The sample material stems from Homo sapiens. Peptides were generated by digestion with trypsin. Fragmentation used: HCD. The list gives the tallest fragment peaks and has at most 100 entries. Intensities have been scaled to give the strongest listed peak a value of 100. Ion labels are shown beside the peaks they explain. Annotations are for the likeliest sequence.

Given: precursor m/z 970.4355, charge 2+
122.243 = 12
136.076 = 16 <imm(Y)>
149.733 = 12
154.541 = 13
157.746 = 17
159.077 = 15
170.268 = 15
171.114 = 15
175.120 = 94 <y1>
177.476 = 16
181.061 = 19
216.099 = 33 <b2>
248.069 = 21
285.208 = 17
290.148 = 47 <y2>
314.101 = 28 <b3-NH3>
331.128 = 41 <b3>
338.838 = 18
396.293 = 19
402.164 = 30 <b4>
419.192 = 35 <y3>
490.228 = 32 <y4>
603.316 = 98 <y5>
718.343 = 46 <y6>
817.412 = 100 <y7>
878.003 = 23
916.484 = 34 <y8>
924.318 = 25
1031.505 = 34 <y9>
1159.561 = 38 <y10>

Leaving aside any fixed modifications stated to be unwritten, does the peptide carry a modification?
Yes, this peptide carries deamidation on N9.

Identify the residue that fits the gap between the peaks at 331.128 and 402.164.
The residue matching the gap of 71.036 is alanine (A), residue mass 71.037.

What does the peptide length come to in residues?
A total of 17 residues.

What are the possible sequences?
1. SQDAESYQN[Deamidated]VVDLAEDR [confident]